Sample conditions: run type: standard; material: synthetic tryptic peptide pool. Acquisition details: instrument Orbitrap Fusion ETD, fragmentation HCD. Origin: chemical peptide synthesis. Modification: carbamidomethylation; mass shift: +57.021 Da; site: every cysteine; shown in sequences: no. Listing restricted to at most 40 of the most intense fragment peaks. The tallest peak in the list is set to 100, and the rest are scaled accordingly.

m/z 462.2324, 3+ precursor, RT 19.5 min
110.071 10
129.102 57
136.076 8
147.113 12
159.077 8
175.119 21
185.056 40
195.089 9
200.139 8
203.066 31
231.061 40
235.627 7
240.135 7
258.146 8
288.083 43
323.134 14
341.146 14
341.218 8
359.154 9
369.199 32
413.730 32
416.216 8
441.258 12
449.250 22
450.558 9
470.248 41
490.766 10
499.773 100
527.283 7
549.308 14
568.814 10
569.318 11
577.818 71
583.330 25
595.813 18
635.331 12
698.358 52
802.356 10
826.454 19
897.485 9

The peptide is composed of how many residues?
Residue count: 13.

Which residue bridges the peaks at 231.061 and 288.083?
Difference 57.022, in line with glycine (G) (residue mass 57.021).

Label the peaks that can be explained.
110.071 = imm. H; 159.077 = int(TG); 175.119 = y1; 195.089 = int(GH); 200.139 = int(AK); 203.066 = a2; 231.061 = b2; 235.627 = y4^2; 240.135 = int(GVT-H2O); 258.146 = int(GVT); 288.083 = b3; 369.199 = y3; 413.730 = y7^2; 416.216 = int(TAKD); 449.250 = y8^2; 470.248 = y4; 490.766 = y9-H2O^2; 499.773 = y9^2; 549.308 = y10^2; 568.814 = y11-H2O^2; 569.318 = y11-H2O^2 13C; 577.818 = y11^2; 583.330 = y5; 635.331 = y12^2; 698.358 = y6; 802.356 = b8; 826.454 = y7; 897.485 = y8

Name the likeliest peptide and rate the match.
1. DDGVTAKDLTGHR (prob. 0.99)